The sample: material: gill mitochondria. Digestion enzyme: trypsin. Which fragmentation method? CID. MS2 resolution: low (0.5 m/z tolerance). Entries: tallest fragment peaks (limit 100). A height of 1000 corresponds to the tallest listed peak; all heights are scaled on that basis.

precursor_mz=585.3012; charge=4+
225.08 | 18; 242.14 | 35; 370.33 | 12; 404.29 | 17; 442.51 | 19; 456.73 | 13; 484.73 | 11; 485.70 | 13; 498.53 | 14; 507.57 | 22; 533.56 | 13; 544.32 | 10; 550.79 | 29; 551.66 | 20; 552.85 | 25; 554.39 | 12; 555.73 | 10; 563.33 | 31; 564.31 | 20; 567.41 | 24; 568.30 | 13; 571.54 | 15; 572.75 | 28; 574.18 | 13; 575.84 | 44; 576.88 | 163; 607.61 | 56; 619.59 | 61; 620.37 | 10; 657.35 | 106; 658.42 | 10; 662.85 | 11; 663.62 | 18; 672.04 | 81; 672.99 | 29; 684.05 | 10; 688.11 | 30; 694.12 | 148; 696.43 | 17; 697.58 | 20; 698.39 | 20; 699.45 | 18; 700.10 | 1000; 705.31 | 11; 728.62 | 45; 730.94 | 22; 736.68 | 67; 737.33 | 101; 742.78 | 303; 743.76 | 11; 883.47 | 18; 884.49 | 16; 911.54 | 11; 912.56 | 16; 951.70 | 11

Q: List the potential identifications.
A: IQQIRDEIELSTSEYEKEK - 99%

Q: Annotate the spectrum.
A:
242.14	b2
550.79	y9(2+)
563.33	b9(2+)
567.41	y14(3+)
607.61	y10(2+)
657.35	y16(3+)
672.04	y11(2+)
694.12	y17-H2O(3+) or y17-NH3(3+)
700.10	y17(3+)
728.62	y12(2+)
737.33	b6-NH3
742.78	y18(3+)